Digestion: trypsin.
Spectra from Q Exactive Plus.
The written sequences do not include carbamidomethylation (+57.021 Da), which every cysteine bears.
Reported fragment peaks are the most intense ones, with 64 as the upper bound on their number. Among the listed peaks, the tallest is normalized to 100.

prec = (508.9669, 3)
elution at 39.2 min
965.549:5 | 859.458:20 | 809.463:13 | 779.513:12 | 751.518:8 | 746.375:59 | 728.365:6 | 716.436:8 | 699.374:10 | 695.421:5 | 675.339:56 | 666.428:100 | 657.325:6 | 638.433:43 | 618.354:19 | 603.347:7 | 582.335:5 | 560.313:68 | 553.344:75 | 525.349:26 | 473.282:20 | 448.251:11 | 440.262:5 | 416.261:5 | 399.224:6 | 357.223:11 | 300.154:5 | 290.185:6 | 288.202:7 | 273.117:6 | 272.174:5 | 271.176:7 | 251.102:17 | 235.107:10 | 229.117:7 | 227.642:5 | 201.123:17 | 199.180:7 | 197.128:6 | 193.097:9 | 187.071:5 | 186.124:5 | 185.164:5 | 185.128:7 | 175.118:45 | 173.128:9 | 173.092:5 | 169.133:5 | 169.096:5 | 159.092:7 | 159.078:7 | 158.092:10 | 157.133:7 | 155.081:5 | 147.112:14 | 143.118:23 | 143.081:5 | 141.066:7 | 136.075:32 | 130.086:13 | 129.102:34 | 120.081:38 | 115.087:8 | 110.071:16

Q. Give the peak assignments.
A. 157.133 -> internal-IA-28 | 158.092 -> y1-17 | 159.078 -> internal-AD-28 | 169.133 -> internal-VP-28 | 175.118 -> y1 | 185.128 -> internal-IA | 187.071 -> internal-AD | 197.128 -> internal-VP | 227.642 -> b4^2+ | 271.176 -> y2-17 | 273.117 -> internal-SGQ | 288.202 -> y2 | 300.154 -> internal-IAD | 357.223 -> b3 | 416.261 -> y3 | 473.282 -> y4 | 525.349 -> a5 | 553.344 -> b5 | 560.313 -> y5 | 638.433 -> a6 | 657.325 -> y6-18 | 666.428 -> b6 | 675.339 -> y6 | 728.365 -> y7-18 | 746.375 -> y7 | 751.518 -> a7 | 779.513 -> b7 | 859.458 -> y8

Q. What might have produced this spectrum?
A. TRVPVIIADSGQLR
Reliability: almost certain